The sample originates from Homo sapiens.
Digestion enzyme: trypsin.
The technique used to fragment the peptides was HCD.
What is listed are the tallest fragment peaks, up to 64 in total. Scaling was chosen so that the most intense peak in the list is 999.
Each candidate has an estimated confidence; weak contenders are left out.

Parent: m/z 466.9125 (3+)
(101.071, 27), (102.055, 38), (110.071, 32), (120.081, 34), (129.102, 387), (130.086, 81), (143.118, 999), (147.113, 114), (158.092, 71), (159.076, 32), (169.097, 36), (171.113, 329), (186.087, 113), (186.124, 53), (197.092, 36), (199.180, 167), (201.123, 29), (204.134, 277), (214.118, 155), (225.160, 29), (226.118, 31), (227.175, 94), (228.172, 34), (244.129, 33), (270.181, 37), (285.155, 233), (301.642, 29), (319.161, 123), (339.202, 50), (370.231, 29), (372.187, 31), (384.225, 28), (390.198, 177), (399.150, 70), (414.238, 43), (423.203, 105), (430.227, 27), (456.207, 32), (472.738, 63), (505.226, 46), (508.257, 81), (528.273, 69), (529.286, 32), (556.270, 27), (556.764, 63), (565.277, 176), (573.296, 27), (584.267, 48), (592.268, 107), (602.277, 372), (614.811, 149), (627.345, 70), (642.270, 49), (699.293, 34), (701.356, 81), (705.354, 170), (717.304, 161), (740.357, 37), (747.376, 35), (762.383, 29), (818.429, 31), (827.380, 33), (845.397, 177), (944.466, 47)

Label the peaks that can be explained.
y1-H2O+ (129.102); y1-NH3+ (130.086); a2+ (143.118); y1+ (147.113); int NA-CO (158.092); b2+ (171.113); int NA (186.087); y2-H2O+ (186.124); y2+ (204.134); int VN (214.118); int VK (228.172); int KD (244.129); b3+ (270.181); int VNA (285.155); y6++ (301.642); y3+ (319.161); y4-H2O+ (372.187); b4+ (384.225); y4+ (390.198); int DPDA (399.150); int AVKD (414.238); y8++ (423.203); int KDPD (456.207); y9++ (472.738); y5+ (505.226); y10++ (508.257); y11-H2O++ (556.270); y11-NH3++ (556.764); y11++ (565.277); y6-H2O+ (584.267); y6+ (602.277); y12++ (614.811); y7-H2O+ (699.293); y7+ (717.304); y8+ (845.397); y9+ (944.466)

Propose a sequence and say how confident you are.
GIVNAVKDPDAN[Deamidated]GK
Probability correct: 99%

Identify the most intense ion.
What appears at m/z 143.118 is a2+, namely the first 2 residues (GI), charge 1+, minus CO.

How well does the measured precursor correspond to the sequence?
The calculated value is m/z 466.9123, and the resulting error is +0.4 ppm.

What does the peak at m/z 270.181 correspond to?
m/z 270.181 is b3+: the first 3 residues (GIV), charge 1+.